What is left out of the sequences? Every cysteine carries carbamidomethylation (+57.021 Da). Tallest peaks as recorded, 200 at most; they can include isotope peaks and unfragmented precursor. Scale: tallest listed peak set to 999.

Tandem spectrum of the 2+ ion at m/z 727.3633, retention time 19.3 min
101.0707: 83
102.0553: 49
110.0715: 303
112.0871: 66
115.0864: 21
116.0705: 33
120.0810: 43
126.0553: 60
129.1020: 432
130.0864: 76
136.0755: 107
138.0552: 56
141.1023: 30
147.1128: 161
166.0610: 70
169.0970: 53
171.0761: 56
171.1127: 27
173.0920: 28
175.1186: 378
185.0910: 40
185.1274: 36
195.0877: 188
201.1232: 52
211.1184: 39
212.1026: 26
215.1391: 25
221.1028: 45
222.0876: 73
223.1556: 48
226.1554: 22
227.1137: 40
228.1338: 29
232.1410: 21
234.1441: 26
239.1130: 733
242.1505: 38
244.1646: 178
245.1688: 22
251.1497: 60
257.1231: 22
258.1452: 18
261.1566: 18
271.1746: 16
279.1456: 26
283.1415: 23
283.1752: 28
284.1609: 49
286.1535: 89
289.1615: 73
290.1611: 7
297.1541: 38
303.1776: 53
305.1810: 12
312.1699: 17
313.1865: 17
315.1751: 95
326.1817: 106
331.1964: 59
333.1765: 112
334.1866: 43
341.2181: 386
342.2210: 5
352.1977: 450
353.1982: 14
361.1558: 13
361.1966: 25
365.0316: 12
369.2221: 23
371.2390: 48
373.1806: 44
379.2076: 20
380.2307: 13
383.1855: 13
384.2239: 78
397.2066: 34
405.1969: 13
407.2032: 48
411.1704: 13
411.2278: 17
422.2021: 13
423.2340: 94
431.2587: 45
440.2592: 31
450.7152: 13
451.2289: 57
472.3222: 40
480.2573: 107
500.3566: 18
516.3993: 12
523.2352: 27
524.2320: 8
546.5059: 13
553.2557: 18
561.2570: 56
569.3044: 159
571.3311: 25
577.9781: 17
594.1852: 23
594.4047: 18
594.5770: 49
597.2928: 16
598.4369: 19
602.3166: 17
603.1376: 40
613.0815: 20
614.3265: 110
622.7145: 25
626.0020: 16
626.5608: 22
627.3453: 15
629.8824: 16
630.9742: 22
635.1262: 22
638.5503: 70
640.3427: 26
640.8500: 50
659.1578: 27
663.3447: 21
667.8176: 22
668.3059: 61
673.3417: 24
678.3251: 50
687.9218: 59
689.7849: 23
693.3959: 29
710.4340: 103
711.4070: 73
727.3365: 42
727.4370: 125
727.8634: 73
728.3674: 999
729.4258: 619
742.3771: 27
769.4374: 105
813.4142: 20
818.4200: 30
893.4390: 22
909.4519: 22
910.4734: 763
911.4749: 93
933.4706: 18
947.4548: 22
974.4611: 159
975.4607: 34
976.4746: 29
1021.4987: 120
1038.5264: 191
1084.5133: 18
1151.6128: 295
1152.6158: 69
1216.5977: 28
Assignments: immonium Q 101.0707 | immonium H 110.0715 | immonium R-NH3 112.0871 | y1 175.1186 | a2 211.1184 | b2-H2O 221.1028 | y2 232.1410 | b2 239.1130 | internal QPA 297.1541 | y3-CH4SO 315.1751 | b3-H2O 334.1866 | b3 352.1977 | b3 iso1 353.1982 | internal HLQ 379.2076 | b4 480.2573 | y6-CH4SO 614.3265 | y6 678.3251 | y9-CH4SO 910.4734 | y9-CH4SO iso1 911.4749 | y9 974.4611 | y9 iso1 975.4607 | y10-CH4SO 1038.5264 | y10-H2O 1084.5133 | y11-CH4SO 1151.6128 | y11-CH4SO iso1 1152.6158
Putative peptide: THLQPAQPTTM[Oxidation]GR
Probability: 90%
Modified residues: oxidation on M11
Elemental formula: C60H100N20O20S
Calculated monoisotopic mass: 1452.7143 Da
Matched intensity: 36%
Species: Schistosoma mansoni
Precursor neutral mass: 1452.712 Da

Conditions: Species sampled: Schistosoma mansoni. Enzyme used for proteolysis: trypsin.